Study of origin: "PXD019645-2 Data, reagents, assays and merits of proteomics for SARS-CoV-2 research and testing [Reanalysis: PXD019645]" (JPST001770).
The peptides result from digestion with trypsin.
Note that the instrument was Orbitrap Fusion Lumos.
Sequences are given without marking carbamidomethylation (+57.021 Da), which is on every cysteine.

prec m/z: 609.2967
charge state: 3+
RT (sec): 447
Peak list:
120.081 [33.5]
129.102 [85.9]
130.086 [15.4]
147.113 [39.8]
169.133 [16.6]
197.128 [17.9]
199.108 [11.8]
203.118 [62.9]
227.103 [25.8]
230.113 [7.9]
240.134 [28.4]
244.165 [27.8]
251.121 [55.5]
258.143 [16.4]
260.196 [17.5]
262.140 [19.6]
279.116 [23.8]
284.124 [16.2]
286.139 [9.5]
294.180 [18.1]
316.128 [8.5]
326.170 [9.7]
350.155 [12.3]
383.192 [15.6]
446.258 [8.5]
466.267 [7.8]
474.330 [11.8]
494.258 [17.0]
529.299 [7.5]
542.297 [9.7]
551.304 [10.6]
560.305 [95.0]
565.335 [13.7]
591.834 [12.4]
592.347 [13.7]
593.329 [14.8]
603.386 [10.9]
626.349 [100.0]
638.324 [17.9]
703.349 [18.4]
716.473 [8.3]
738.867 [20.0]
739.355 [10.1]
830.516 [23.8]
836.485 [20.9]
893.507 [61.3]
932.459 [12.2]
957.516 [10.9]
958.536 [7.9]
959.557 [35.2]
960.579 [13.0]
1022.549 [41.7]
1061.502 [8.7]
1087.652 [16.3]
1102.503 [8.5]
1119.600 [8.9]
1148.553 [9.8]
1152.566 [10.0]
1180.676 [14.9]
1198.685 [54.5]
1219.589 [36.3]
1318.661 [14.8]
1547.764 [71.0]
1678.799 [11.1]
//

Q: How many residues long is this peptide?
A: 17 residues in total.

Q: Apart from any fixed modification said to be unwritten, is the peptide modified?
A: Nope.

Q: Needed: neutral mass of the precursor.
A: 1824.868 Da; that is (m/z − 1.00728) times 3.

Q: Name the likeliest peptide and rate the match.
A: FMAASVASTNRDEALDK
Confidence in the match: near certain, 99%
Other candidates: none

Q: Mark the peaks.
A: 147.113 y1; 262.140 y2; 446.258 y4; 1148.553 y10; 1219.589 y11; 1318.661 y12; 703.349 y13++; 738.867 y14++; 1547.764 y15; 1678.799 y16; 279.116 b2; 350.155 b3; 129.102 y1-H2O; 130.086 y1-NH3; 251.121 a2; 230.113 internal-AAS; 240.134 internal-ASV-H2O; 258.143 internal-ASV; 120.081 Imm-F

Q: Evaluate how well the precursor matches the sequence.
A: The error is +0.4 ppm, given a calculated m/z of 609.2965.

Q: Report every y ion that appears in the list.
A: y1, y2, y4, y10, y11, y12, y13, y14, y15 and y16.